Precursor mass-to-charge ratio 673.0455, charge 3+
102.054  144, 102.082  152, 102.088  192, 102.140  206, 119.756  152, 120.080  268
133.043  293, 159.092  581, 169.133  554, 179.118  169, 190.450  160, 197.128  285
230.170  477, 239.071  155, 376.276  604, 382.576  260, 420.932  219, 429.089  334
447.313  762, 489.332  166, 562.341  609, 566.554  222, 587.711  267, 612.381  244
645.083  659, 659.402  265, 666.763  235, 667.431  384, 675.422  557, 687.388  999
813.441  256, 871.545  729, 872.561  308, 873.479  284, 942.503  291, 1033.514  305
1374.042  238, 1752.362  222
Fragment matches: 376.28 [y1+]; 447.31 [y2+]; 562.34 [y3+]; 675.42 [y4+]; 871.55 [y6+]; 687.39 [b4+]; 169.13 [PV-CO internal]; 197.13 [PV internal]; 102.05 [imm E]; 133.04 [imm C(cam)]; 159.09 [imm W]; 230.17 [whole tag]
Potential peptides: {"[TMT6plex]-NTLEWC[Carbamidomethyl]LPVIDAK[TMT6plex]": 0.99}
Calculated monoisotopic mass: 2016.1120 Da; Precursor mass error: +1.3 ppm; Measured neutral mass: 2016.115 Da; Stretches of unproven order: N1-E4, W5-L7, P8-V9

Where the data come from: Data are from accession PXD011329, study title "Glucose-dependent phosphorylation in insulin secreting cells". Source organism: Rattus norvegicus. Sample conditions: strain: INS-1E; material: cell lysate; medium: Krebs-Ringer bicarbonate HEPES buffer; multiplexed conditions: high glucose 16.7 mM and low glucose 2.5 mM at 5, 30 and 60 min. Protein cleavage by trypsin. Recorded on LTQ Orbitrap Elite.